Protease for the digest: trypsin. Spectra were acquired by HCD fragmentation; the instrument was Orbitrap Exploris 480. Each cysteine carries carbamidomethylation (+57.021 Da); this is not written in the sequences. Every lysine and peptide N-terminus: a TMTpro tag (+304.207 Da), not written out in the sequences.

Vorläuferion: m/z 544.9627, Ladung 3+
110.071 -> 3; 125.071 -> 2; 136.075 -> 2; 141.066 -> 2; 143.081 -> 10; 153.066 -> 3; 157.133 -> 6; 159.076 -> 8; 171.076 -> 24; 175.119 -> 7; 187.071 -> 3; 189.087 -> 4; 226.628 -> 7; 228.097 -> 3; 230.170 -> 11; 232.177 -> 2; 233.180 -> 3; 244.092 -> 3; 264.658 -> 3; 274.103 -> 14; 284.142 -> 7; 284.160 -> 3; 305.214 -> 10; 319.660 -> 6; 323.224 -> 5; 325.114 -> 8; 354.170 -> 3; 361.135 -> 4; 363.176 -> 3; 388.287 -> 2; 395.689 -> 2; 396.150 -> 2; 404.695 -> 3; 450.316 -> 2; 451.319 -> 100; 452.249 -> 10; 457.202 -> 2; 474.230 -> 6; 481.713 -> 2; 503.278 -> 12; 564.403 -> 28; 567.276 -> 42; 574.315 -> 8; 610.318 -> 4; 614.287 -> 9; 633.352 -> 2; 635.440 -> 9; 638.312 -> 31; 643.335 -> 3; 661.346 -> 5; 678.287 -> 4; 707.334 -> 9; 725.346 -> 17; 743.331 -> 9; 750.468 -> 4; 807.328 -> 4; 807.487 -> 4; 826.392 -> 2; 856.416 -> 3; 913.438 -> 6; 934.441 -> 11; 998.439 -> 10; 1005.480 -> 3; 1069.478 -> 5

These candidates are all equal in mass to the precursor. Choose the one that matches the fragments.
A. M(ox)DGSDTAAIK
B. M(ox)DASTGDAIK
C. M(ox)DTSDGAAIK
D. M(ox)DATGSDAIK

(B)

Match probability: 99%
Identified fragments:
- 141.07: int. AS-H2O
- 159.08: int. AS
- 171.08: int. ST-H2O
- 187.07: int. DA
- 189.09: int. ST
- 244.09: int. GDA
- 274.10: int. DAS
- 305.21: intact tag
- 361.14: int. STGD
- 451.32: y_1
- 452.25: b_1
- 503.28: b_2-CH4SO
- 564.40: y_2
- 567.28: b_2
- 574.32: b_3-CH4SO
- 610.32: a_3
- 635.44: y_3
- 638.31: b_3
- 661.35: b_4-CH4SO
- 707.33: b_4-H2O
- 725.35: b_4
- 750.47: y_4
- 807.49: y_5
- 826.39: b_5
- 934.44: b_7-CH4SO
- 998.44: b_7
- 1005.48: b_8-CH4SO
- 1069.48: b_8